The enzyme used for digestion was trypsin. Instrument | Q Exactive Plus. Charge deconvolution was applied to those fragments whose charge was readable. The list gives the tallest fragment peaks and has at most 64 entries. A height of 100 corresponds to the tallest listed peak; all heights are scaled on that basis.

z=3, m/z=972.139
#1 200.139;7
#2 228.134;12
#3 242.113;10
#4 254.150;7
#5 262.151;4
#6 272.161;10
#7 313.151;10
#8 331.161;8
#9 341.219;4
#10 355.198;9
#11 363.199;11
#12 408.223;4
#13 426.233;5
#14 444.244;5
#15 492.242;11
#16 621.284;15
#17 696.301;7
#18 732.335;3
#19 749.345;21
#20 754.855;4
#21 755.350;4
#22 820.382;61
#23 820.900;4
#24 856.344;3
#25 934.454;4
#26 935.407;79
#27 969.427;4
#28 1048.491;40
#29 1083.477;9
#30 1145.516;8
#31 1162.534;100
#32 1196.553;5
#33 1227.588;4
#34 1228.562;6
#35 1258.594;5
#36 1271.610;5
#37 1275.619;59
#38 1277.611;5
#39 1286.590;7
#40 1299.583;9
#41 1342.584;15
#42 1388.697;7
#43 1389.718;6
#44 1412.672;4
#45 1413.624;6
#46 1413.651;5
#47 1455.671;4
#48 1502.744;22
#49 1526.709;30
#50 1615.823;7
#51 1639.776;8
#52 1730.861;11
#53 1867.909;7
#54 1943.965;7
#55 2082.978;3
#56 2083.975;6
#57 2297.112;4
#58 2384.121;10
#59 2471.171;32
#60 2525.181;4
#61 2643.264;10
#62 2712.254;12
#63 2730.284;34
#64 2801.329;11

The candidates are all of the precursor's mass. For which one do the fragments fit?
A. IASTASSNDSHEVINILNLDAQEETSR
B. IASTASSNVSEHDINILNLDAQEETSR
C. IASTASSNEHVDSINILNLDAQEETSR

B, peptide IASTASSNVSEHDINILNLDAQEETSR.

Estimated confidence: near certain, 99%
What each peak is: internal IN-CO at 200.139 | internal IN at 228.134 | b3-H2O at 254.150 | y2 at 262.151 | b3 at 272.161 | internal ASTA at 331.161 | internal INI at 341.219 | b4-H2O at 355.198 | y3 at 363.199 | b5-H2O at 426.233 | b5 at 444.244 | y4 at 492.242 | y5 at 621.284 | y6 at 749.345 | b15-H2O^2 at 754.855 | b15-NH3^2 at 755.350 | y7 at 820.382 | y16^2 at 934.454 | y8 at 935.407 | y9 at 1048.491 | y10-NH3 at 1145.516 | y10 at 1162.534 | y22-NH3^2 at 1227.588 | y11-NH3 at 1258.594 | y23^2 at 1271.610 | y11 at 1275.619 | b13 at 1299.583 | y12 at 1388.697 | b14 at 1412.672 | y13 at 1502.744 | b15 at 1526.709 | y14 at 1615.823 | b16 at 1639.776 | y15 at 1730.861 | y16 at 1867.909 | y18 at 2083.975 | y20 at 2297.112 | y21 at 2384.121 | y22 at 2471.171 | y23-NH3 at 2525.181 | y24 at 2643.264 | y25-H2O at 2712.254 | y25 at 2730.284 | y26 at 2801.329